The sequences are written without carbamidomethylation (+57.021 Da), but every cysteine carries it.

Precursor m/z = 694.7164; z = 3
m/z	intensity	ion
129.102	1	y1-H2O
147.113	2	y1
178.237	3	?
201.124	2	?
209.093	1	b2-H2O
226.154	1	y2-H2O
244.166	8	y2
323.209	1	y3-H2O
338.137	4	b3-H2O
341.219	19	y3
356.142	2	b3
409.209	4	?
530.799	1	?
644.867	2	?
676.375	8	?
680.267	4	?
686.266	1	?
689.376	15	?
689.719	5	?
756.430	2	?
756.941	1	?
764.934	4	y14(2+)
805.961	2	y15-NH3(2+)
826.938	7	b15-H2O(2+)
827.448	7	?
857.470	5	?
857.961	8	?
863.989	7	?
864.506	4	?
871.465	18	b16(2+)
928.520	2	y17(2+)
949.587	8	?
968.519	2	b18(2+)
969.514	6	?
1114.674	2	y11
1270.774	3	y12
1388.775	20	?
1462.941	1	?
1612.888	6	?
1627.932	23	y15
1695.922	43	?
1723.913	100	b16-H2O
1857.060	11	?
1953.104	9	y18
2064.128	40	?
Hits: {"EPEVVEERPPLRAPAAPPK": "very high"}
Modifications: none
Elemental formula: C93H152N26O28
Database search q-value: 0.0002
Organism: Trichoplusia ni
Stretches of unproven order: P9-A16

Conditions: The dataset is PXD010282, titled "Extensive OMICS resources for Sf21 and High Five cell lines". Organisms in this study: Spodoptera frugiperda and Trichoplusia ni. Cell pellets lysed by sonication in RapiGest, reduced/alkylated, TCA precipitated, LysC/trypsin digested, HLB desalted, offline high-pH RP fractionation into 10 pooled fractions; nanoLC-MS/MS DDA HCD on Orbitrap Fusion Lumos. Recorded for this sample: strain: High Five; material: cells; extract: tryptic peptides, high pH reversed-phase prefractionated; method: MaxQuant Andromeda peak list, HCD FTMS. Proteins were subjected to digestion with trypsin. Peaks come from MaxQuant's processed lists, in which most multiply charged fragments are given as 1+.